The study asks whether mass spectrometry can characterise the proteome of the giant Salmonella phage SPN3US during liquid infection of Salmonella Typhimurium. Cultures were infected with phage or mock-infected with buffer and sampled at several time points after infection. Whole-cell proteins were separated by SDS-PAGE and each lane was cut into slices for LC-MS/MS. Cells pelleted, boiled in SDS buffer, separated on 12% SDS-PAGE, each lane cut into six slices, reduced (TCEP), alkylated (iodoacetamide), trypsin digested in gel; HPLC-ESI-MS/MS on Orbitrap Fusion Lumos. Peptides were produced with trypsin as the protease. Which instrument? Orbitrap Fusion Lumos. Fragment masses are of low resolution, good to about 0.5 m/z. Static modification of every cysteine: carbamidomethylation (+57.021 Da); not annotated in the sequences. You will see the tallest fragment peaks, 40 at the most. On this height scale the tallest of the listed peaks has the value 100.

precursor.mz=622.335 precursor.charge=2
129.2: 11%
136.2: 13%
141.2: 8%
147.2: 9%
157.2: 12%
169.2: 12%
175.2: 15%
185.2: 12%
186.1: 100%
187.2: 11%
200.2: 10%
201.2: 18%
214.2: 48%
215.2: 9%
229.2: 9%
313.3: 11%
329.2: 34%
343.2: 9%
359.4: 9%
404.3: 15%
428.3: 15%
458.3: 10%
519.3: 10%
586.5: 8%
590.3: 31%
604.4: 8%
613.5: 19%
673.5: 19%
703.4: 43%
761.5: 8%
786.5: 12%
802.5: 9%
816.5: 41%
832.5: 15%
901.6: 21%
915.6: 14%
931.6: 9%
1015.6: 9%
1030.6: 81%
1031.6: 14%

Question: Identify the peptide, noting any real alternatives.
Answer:
* NVDVLIADTAGR (confident)

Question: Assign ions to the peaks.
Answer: 186.1 (a2); 1030.6 (y10); 214.2 (b2 or y2-H2O); 703.4 (y7); 816.5 (y8); 329.2 (b3); 590.3 (y6); 613.5 (parent-H2O++); 404.3 (y4); 175.2 (y1); 428.3 (b4); 915.6 (y9); 1031.6 (y10 isotope); 157.2 (y1-H2O); 458.3 (y9++); 519.3 (y5)

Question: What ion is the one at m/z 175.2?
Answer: Assignment for m/z 175.2: y1, i.e. the last residue (R), charge 1+.

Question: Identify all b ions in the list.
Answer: b3 and b4.

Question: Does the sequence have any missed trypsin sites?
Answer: It has none.